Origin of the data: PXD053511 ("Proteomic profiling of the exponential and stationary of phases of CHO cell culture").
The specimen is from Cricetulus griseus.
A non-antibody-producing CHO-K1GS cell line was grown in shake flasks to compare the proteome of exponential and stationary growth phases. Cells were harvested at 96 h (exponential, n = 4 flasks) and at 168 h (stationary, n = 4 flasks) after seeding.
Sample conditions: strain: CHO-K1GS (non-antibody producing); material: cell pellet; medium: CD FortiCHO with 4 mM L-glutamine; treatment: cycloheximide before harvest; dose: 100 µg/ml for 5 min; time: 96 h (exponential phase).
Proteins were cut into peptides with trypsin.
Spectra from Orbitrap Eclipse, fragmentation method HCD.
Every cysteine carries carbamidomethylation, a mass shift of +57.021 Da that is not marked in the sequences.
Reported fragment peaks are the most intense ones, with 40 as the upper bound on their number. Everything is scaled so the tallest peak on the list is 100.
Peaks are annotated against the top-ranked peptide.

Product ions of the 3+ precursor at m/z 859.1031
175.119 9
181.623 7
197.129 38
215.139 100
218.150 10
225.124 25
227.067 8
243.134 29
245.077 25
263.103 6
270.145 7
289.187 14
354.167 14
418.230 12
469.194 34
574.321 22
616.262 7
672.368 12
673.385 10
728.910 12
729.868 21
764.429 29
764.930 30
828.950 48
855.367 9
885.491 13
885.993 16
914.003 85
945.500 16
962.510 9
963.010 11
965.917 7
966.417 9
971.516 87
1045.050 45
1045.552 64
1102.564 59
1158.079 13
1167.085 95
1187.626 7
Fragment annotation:
m/z 215.139: a2
m/z 1167.085: y22++
m/z 971.516: y19++
m/z 914.003: y18++
m/z 1045.552: y20++ isotope
m/z 1102.564: y21++
m/z 828.950: y16++
m/z 1045.050: y20++
m/z 469.194: b4-H2O
m/z 764.930: y15++ isotope
m/z 764.429: y15++
m/z 243.134: b2
m/z 245.077: internal ED
m/z 225.124: b2-H2O
m/z 574.321: y6
m/z 885.993: y17++ isotope
m/z 945.500: y10
m/z 354.167: b3-H2O
m/z 289.187: y3
m/z 885.491: y17++
m/z 1158.079: y22-H2O++
m/z 418.230: y4
m/z 728.910: y14++
m/z 672.368: y13++
m/z 963.010: y19-NH3++
m/z 218.150: y2
m/z 673.385: y7
m/z 962.510: y19-H2O++
m/z 227.067: internal ED-H2O
m/z 616.262: b5-H2O
m/z 1187.626: y12
m/z 263.103: internal DF
Hits: {"EIEDFDGLEALRLEGNTVGVEAAK": "99%"}
Molecular formula: C111H179N29O41; Intensity explained: 90%; Bond coverage: 17 of 23; Measured neutral mass: 2574.287 Da; Order taken from the database: E1-I2, L13-E14, G15-T17, G19-V20, A23-K24